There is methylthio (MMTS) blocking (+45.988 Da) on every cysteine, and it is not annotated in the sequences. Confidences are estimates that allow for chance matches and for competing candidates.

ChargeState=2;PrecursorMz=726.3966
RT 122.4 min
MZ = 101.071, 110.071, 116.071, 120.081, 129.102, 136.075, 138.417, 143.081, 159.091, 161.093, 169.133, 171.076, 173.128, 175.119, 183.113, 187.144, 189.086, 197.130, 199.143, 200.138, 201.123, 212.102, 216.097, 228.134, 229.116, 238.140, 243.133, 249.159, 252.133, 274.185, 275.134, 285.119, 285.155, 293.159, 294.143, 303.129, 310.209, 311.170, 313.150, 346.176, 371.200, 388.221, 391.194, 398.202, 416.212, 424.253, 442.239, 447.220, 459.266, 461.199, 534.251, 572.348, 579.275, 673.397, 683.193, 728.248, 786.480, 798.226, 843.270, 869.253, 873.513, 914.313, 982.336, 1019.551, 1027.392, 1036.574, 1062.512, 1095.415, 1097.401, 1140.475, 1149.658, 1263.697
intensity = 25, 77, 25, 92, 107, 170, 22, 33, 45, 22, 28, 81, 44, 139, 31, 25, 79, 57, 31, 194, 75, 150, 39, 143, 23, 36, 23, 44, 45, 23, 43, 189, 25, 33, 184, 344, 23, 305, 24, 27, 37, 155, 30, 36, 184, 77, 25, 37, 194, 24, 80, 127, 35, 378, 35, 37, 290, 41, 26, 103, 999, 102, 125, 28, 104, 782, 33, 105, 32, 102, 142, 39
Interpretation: STNLYSLTIANVR
Reliability: secure, 99%
Runners-up: none
Modified residues: none
Elemental formula: C63H106N18O21
Calculated mass: 1450.7780 Da
Precursor mass error: +0.5 ppm
Share of listed intensity explained: 65%
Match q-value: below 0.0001
Taxon: Saccharomyces cerevisiae
Precursor neutral mass: 1450.779 Da
Order taken from the database: S1-T2, A10-N11
Assignments:
136.075,imm. Y
161.093,a_2
171.076,b_2-H2O
173.128,int. SL-CO
175.119,y_1
183.113,int. SL-H2O
189.086,b_2
200.138,int. NL-CO
201.123,int. SL
216.097,int. TN
228.134,int. NL
274.185,y_2
275.134,a_3
285.119,b_3-H2O
285.155,int. ANV
303.129,b_3
371.200,y_3-NH3
391.194,int. NLY
398.202,b_4-H2O
416.212,b_4
442.239,y_4-NH3
459.266,y_4
572.348,y_5
579.275,b_5
673.397,y_6
786.480,y_7
873.513,y_8
1019.551,y_9-NH3
1036.574,y_9
1149.658,y_10
1263.697,y_11

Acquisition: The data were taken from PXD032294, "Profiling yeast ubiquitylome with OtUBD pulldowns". The sample is from Saccharomyces cerevisiae. Proteolysis was carried out with trypsin. Acquisition instrument: Q Exactive.